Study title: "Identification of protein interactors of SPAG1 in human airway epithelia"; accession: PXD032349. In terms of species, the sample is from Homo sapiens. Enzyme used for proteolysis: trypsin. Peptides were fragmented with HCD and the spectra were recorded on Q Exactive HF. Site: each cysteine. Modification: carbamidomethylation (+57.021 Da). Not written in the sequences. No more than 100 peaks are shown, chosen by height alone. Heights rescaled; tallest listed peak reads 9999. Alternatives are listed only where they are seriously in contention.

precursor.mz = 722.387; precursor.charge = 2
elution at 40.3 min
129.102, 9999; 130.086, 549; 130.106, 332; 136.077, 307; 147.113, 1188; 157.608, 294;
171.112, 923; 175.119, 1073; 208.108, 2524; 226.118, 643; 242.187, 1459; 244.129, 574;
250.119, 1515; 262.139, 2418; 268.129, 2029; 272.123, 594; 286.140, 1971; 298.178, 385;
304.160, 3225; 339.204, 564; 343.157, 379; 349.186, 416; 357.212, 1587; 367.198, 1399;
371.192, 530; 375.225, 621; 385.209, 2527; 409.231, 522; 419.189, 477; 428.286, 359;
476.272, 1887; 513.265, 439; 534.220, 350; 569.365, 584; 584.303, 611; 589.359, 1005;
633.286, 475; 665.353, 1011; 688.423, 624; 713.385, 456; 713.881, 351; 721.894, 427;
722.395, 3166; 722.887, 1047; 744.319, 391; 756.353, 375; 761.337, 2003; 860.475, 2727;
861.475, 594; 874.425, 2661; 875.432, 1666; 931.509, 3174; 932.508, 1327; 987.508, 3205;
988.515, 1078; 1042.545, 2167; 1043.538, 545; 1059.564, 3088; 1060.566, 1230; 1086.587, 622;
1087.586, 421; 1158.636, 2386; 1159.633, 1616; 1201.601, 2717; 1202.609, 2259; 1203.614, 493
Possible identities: {"(ac)-DKVQAGDVITIDK": "fairly confident, 90%"}
PTMs: acetylation on the N-terminus
Theoretical neutral mass: 1442.7617 Da
Matched intensity: 55%
Bonds covered: 10 of 12
Species: Homo sapiens
Neutral mass: 1442.759 Da
Order not shown by the fragments: D1-K2, G6-D7
Fragment assignments:
129.102  y1-H2O
931.509  y9
1059.564  y10
860.475  y8
385.209  b3
262.139  y2
1158.636  y11
1042.545  y10-NH3
268.129  b2-H2O
286.140  b2
476.272  y4
1159.633  y11 13C
357.212  a3
367.198  b3-H2O
932.508  y9 13C
1060.566  y10 13C
147.113  y1
589.359  y5
688.423  y6
375.225  y3
584.303  b5
272.123  internal GDV
861.475  y8 13C
244.129  y2-H2O
130.086  y1-NH3
713.385  parent-H2O(2+)
513.265  b4
756.353  b7
713.881  parent-H2O(2+) 13C
130.106  y1-H2O 13C